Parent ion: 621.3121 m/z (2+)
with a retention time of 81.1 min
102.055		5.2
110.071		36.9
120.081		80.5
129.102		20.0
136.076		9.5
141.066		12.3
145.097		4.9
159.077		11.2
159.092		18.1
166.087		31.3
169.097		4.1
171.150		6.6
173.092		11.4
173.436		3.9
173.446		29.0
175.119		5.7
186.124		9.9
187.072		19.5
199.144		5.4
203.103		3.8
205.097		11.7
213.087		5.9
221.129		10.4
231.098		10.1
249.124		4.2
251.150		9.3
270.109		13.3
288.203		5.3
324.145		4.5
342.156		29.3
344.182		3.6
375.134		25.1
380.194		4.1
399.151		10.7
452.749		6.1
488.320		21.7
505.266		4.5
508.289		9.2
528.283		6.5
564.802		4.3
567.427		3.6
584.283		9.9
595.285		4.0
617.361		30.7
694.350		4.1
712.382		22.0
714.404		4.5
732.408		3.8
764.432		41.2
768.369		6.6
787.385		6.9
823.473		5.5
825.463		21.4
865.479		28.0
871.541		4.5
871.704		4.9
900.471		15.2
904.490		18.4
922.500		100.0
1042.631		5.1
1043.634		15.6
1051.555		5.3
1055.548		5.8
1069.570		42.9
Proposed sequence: GETELKELHW, 99%
Modifications: none | Formula: C56H84N14O18 | Intensity explained: 28% | Bond coverage: 7 of 9 | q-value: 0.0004 | From protein: Glutamate-rich WD repeat-containing protein 1 (GRWD1, Q9BQ67) | Position in protein: 413-422 | Observed mass: 1240.610 Da
Assigned peaks:
| m/z | ion |
|---|---|
| 205.097 | y1 |
| 342.156 | y2 |
| 584.283 | y4 |
| 712.382 | y5 |
| 825.463 | y6 |
| 1055.548 | y8 |
| 528.283 | y8 2+ |
| 187.072 | b2 |
| 787.385 | b7 |
| 900.471 | b8 |
| 324.145 | y2-H2O |
| 270.109 | b3-H2O |
| 399.151 | b4-H2O |
| 159.077 | a2 |
| 344.182 | int. TEL |
| 380.194 | int. ELH |
| 508.289 | int. KELH |
| 102.055 | Imm-E |
| 110.071 | Imm-H |
| 159.092 | Imm-W |
Probable second peptide in the scan: ATFGTFESILR [z=2] - b2 173.092, y1 175.119, y2 288.203, y4 488.320, y5 617.361, y6 764.432, y7 865.479, y8 922.500, y9 1069.570

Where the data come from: Species sampled: Homo sapiens. Take into account that no protease digestion was applied to these peptides. Instrument for these spectra: Orbitrap Fusion.